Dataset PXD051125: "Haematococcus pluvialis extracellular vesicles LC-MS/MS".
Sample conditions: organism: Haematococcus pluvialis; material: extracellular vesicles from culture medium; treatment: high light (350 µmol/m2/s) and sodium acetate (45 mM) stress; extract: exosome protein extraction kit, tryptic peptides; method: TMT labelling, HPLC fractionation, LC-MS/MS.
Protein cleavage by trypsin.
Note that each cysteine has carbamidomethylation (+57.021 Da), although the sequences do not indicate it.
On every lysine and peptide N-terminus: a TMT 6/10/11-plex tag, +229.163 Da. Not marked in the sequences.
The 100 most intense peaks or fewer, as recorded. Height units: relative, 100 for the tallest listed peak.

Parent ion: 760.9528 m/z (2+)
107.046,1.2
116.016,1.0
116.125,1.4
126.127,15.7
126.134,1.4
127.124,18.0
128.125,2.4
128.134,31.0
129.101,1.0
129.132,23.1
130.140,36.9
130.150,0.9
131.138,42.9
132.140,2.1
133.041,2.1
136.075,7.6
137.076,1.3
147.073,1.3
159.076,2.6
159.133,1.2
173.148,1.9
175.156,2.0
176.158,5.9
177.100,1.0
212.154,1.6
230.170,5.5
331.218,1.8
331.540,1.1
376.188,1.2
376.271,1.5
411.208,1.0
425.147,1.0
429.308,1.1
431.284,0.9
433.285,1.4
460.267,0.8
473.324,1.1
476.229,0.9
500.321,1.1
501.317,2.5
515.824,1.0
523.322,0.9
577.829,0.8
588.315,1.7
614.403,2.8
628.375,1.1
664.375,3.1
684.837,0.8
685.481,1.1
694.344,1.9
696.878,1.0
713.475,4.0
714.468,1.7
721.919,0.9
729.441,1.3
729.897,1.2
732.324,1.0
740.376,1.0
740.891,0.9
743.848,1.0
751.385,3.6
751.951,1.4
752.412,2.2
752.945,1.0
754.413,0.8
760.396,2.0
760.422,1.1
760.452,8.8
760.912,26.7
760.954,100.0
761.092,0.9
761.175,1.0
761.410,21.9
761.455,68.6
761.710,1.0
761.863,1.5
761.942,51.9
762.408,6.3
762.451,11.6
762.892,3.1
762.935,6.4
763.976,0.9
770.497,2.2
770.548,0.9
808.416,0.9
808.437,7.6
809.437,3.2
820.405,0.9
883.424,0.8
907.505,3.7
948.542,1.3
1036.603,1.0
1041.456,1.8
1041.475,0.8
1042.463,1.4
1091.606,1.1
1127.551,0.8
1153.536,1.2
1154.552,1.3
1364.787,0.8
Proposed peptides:
  TVALVGSSGSGK | 99%
Modifications: only the fixed ones | Chemical formula: C60[13C]8H119N15[15N]2O21 | Precursor mass error: -4.3 ppm | Share of listed intensity explained: 51% | Bond coverage: 8 of 11 | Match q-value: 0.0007 | Neutral mass: 1519.891 Da | Order not fixed by the main ion series: S8-G11
Assignments: 760.954 prec 2+, 131.138 tag reporter, 130.140 tag reporter, 128.134 tag reporter, 129.132 tag reporter, 127.124 tag reporter, 126.127 tag reporter, 808.437 y7, 230.170 cleaved tag, 713.475 b5, 907.505 y8, 809.437 y7 13C, 664.375 y5, 614.403 b4, 501.317 b3, 128.125 tag reporter, 770.497 b6, 132.140 tag reporter 13C, 331.218 b1, 376.271 y1, 751.951 prec-H2O 2+, 126.134 tag reporter, 473.324 a3, 1091.606 y10, 685.481 a5